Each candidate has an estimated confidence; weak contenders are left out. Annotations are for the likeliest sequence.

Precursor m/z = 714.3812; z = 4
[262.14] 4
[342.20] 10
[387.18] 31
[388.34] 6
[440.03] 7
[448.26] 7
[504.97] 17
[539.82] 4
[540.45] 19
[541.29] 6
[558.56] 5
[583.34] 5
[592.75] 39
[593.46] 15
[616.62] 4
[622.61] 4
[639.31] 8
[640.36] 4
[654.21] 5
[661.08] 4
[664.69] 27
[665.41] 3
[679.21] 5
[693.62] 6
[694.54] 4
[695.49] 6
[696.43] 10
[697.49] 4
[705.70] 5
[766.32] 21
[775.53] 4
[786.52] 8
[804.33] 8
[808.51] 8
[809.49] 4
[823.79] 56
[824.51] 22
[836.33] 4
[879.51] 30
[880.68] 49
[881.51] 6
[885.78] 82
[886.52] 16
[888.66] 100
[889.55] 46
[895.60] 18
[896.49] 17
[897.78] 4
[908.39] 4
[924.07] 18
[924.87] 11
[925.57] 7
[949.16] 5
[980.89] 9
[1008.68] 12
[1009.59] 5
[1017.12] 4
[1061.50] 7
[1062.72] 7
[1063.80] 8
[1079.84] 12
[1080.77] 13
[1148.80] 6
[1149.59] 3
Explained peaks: {"786.52": "y8", "661.08": "y14(2+)", "775.53": "y17(2+) +DGG", "888.66": "y19(2+) +PE", "592.75": "y19(3+)", "924.07": "y20(2+) +A", "980.89": "y21(2+) +L", "823.79": "y26(3+)", "885.78": "y27(3+) +W", "387.18": "b3 +TVW", "583.34": "b5 +PV", "696.43": "b6 +L", "895.60": "b8 +QA", "1008.68": "b9 +L", "504.97": "b9(2+)", "540.45": "b10(2+) +A", "824.51": "b7 or b16(2+)", "1079.84": "b10 or y23(2+)", "388.34": "b3 isotope", "697.49": "b6 isotope", "1009.59": "b9 isotope"}
Putative peptide: TVWPVLQALAPEDGGLVHAGGVGAGHFAK [90%]
PTMs: none | Formula: C131H200N36O36 | Theoretical neutral mass: 2853.4926 Da | Mass error: +1.1 ppm | Bond coverage: 10 of 28 | Protein's organism: Cutibacterium granulosum | Neutral mass: 2853.496 Da | Stretches of unproven order: T1-V2, P4-V5, Q7-A8, P11-E12, D13-G15, L16-G21, V22-K29

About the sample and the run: Taxonomy: Cutibacterium granulosum DSM 20700. The protein sample was treated with trypsin for digestion. Instrument: Orbitrap Fusion Lumos, CID. Fragment tolerance: 0.5 m/z.